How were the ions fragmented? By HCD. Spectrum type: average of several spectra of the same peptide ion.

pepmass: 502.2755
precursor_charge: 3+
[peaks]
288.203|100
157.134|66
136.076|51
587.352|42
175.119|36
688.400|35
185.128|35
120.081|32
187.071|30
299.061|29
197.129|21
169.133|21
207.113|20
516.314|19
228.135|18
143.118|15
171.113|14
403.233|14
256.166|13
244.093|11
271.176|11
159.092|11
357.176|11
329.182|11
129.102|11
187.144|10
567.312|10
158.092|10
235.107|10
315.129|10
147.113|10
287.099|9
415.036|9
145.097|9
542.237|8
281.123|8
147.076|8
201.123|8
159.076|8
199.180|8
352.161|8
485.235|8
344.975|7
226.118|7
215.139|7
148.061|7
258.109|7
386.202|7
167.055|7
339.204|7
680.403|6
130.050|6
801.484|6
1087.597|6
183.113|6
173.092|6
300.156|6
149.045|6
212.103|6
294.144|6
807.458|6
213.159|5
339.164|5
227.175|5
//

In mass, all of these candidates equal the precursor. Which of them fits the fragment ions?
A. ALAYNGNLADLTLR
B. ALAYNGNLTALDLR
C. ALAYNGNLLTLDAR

Which one? B, ALAYNGNLTALDLR. b and y ion matches: 6 for A, 9 for B and 5 for C.

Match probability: 0.99
Matched peaks:
136.076,Imm-Y
145.097,internal-TA-CO
157.134,a2
158.092,y1-NH3
173.092,internal-TA
175.119,y1
185.128,b2
187.144,internal-LT-CO
197.129,internal-LT-H2O
207.113,internal-AY-CO
215.139,internal-LT
228.135,internal-NL
235.107,internal-AY
256.166,b3
271.176,y2-NH3
288.203,y2
300.156,internal-ALD
329.182,internal-NLT
386.202,y3-NH3
403.233,y3
516.314,y4
587.352,y5
688.400,y6
801.484,y7